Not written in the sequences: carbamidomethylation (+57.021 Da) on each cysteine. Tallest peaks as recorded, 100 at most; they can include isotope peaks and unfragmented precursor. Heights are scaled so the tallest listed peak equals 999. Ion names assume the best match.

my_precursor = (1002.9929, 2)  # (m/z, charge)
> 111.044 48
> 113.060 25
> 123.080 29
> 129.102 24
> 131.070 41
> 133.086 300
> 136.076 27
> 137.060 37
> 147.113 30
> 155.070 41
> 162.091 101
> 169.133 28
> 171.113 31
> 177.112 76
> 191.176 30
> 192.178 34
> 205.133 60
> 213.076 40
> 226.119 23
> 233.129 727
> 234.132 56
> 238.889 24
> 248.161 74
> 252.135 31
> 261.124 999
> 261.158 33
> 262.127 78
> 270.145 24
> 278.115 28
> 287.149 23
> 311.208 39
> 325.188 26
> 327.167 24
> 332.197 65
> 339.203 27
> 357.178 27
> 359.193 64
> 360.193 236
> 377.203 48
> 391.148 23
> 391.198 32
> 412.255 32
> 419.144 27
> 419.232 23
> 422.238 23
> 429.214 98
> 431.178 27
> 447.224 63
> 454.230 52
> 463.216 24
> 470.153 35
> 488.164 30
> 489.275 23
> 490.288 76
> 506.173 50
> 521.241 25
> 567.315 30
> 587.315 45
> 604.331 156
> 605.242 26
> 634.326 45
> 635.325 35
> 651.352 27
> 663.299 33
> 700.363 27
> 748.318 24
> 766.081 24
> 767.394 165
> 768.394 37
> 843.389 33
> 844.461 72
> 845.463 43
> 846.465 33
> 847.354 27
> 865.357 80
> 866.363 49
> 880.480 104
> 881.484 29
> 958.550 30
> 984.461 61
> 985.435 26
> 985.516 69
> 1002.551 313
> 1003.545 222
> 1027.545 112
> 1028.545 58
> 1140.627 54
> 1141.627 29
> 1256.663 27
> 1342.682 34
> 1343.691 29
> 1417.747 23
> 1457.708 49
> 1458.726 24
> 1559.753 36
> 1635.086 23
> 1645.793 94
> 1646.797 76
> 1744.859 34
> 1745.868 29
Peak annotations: 147.113 [y1] | 248.161 [y2] | 377.203 [y3] | 490.288 [y4] | 604.331 [y5] | 767.394 [y6] | 880.480 [y7] | 1027.545 [y8] | 1140.627 [y9] | 1342.682 [y11] | 1457.708 [y12] | 1645.793 [y14] | 1744.859 [y15] | 261.124 [b2] | 360.193 [b3] | 447.224 [b4] | 663.299 [b6] | 865.357 [b8] | 129.102 [y1-18] | 359.193 [y3-18] | 429.214 [b4-18] | 847.354 [b8-18] | 162.091 [a1] | 233.129 [a2] | 332.197 [a3] | 419.232 [a4] | 171.113 [int(AV)] | 261.158 [int(IF)] | 278.115 [int(YN)] | 357.178 [int(NLE)] | 391.148 [int(STDS)] | 391.198 [int(LYN)] | 419.144 [int(TDSD)] | 431.178 [int(DSDI)] | 463.216 [int(SDIF)] | 136.076 [imm. Y] | 234.132 [a2 isotope] | 262.127 [b2 isotope] | 768.394 [y6 isotope] | 866.363 [b8 isotope] | 881.484 [y7 isotope] | 1028.545 [y8 isotope] | 1141.627 [y9 isotope] | 1343.691 [y11 isotope] | 1646.797 [y14 isotope] | 1745.868 [y15 isotope]
Assignment: (+26.02)-YAVSTDSDIFLYNLETK (confidence 85%)
Modifications: an acetaldehyde adduct on the N-terminus; Share of listed intensity explained: 62%; Bonds covered: 14 of 16; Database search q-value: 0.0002; Measured neutral mass: 2003.971 Da; Order taken from the database: Y1-A2, S7-D8

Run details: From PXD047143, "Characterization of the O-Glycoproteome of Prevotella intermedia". The sample under study is from Prevotella intermedia ATCC 25611 = DSM 20706. Experimental condition: strain: ATCC 25611. The proteins underwent trypsin digestion. These spectra were measured on Orbitrap Fusion Lumos.